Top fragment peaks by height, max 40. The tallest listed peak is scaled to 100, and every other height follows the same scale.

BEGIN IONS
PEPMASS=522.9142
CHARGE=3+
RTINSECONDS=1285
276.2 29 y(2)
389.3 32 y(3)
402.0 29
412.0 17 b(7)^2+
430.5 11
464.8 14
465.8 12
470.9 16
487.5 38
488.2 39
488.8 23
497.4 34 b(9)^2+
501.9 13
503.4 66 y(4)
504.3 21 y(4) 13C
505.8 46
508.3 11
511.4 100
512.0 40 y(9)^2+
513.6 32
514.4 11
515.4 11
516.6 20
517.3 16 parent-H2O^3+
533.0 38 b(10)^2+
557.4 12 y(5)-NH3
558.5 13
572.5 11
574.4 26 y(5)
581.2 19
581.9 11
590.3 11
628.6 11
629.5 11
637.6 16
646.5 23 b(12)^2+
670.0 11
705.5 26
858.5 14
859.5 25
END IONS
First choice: ASHFTYDGNANITR
Assignment confidence: almost certain
Chemical formula: C67H99N21O23; Error: -1.0 ppm; Explained intensity: 37%; Cleavages seen: 6 of 13; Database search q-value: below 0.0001; Source protein: Uncharacterized protein (B2M23_00660, A0AAC9QR19); Taxon: Eubacterium limosum; Measured neutral mass: 1565.721 Da; Residues whose order the peaks leave open: A1-T5, Y6-D7, G8-N9, T13-R14

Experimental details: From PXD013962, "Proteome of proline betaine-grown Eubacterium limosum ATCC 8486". Source species: Eubacterium limosum. The sample: strain: ATCC 8486; material: cells; medium: defined medium with 50 mM proline betaine; treatment: growth substrate proline betaine. Peptides were generated by digestion with trypsin. MS instrument: Orbitrap Fusion. MS2 resolution: low (0.5 m/z tolerance).